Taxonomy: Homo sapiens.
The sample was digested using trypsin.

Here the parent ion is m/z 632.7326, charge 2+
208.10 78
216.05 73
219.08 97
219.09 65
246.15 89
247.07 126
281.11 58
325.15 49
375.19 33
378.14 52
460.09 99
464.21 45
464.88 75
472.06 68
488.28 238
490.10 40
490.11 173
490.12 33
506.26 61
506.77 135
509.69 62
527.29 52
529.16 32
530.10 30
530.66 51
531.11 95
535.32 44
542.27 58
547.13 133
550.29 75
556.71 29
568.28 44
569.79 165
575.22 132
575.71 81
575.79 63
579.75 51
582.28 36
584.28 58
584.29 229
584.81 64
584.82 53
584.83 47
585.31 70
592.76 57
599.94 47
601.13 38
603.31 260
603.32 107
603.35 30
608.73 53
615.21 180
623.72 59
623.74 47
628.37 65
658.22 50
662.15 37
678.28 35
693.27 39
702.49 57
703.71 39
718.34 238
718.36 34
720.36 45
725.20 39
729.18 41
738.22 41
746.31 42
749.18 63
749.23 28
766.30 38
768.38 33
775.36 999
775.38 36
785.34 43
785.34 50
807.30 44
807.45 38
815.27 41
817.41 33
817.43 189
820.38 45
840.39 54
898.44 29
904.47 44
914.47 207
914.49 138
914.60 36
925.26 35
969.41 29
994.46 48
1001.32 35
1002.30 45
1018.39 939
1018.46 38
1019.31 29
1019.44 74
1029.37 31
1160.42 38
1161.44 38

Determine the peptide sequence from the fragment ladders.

The precursor sits at m/z 632.7326 with charge 2+, so the neutral mass is 1263.451 Da.

Series: y; read from: C-terminus; start: water plus a proton (19.018):
y2 246.15: +227.13 = perhaps A + R, or L/I + N, or Q + V (order unknown)
y3 375.19: +129.04 = E
y4 488.28: +113.09 = L/I
y5 603.31: +115.03 = D
y6 718.34: +115.03 = D
y7 775.36: +57.02 = G
y8 1018.39: +243.03 = Y(+79.97)
MH+ minus the last y ion: 246.07 = perhaps D + M (order unknown)

Series: b; read from: N-terminus; start: a proton (1.007):
b2 247.07: +246.06 = perhaps D + M (order unknown)
b3 490.11: +243.04 = Y(+79.97)
b4 547.13: +57.02 = G
b5 662.15: +115.02 = D
b? 1019.31: +357.16 = a gap (residues unknown)
From the final b ion to the full peptide (MH+, water subtracted): 227.14 = perhaps A + R, or L/I + N, or Q + V (order unknown)

So far the sequence reads [246.06 Da]Y[+79.9663]GDDLE[227.13 Da], with masses in place of the unread parts. Each L may be isoleucine.

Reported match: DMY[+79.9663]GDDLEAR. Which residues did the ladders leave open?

246.06: DM, 246.067 by calculation
227.13: AR, 227.138 by calculation
Total: 1263.448 Da calculated, 1263.451 Da from the precursor.

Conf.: high
Ions assigned:
246.15  y2
375.19  y3
488.28  y4
603.31  y5
718.34  y6
775.36  y7
1018.39  y8
509.69  y8++
575.22  y9++
247.07  b2
490.11  b3
547.13  b4
662.15  b5
1019.31  b8
585.31  y5-H2O
219.08  a2
623.72  precursor-H2O++
531.11  internal Y[+79.9663]GDD